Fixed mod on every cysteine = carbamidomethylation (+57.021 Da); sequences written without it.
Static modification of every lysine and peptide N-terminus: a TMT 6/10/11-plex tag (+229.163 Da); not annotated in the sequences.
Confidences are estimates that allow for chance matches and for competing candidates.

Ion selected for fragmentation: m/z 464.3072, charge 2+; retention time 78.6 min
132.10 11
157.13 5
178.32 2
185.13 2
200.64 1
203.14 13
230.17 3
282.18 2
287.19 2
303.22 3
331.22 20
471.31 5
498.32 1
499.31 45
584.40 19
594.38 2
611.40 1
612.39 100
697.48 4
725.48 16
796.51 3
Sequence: TPALIAL - 98%
Precursor error: -0.6 ppm
Explained intensity: 95%
Bonds covered: 5 of 6
Neutral mass: 926.600 Da
Peptide ends: one end was not made by the enzyme
Assigned peaks: 132.10 is y1 | 185.13 is y2-18 | 203.14 is y2 | 230.17 is intact tag | 282.18 is int. PAL | 303.22 is a1 | 331.22 is b1 | 471.31 is a3 | 499.31 is b3 | 584.40 is a4 | 594.38 is b4-18 | 612.39 is b4 | 697.48 is a5 | 725.48 is b5 | 796.51 is b6

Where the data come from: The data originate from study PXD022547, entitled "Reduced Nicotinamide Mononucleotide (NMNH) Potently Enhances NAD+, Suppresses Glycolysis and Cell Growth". The sample comes from Homo sapiens. The sample: material: cultured cells. The proteins had been digested by trypsin. The fragmentation method was HCD, and the measurements were made on Orbitrap Fusion Lumos.